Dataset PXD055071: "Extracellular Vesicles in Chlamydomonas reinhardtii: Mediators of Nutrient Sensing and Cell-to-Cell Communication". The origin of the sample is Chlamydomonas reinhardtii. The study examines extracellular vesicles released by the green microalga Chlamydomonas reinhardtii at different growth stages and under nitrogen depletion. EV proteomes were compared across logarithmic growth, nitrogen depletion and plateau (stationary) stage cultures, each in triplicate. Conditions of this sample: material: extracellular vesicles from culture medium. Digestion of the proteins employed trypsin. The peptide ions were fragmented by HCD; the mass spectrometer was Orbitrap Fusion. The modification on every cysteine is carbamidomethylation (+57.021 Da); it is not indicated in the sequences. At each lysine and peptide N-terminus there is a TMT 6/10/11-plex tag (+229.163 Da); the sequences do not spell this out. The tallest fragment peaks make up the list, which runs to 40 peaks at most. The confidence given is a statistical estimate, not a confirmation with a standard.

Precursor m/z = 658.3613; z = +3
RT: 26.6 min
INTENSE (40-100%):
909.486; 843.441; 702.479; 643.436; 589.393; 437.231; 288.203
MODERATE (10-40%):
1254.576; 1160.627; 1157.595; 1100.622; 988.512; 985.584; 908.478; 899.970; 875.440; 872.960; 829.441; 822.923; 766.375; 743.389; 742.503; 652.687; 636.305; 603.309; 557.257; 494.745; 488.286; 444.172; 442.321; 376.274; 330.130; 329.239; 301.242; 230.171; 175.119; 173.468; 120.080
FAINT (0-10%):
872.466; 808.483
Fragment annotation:
y1 +R	175.119
y2 +L	288.203
y4 +AE	488.286
y5 +D	603.309
y7^2 +NR	437.231
y8^2 +D	494.745
y11^2 +PAD	636.305
y13^2 +FL	766.375
y14^2 +L	822.923
b1 +V	329.239
b2 +L	442.321
b3 +F	589.393
b4 +L	702.479
b7 +PAD	985.584
b8 +D	1100.622
b13^2	843.441
b14^2 +L	899.970
y11-NH3	1254.576
a1	301.242
parent-NH3^3	652.687
F immonium	120.080
tag ion	230.171
Best candidate: VLFLPADDNRDAELR (prob. 0.99)
Mods: only the fixed ones
Share of listed intensity explained: 59%
Cleavages seen: 10 of 14
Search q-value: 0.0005
Species: Chlamydomonas reinhardtii
Measured neutral mass: 1972.062 Da
Residues the ladder does not order: P5-D7, N9-R10, A12-E13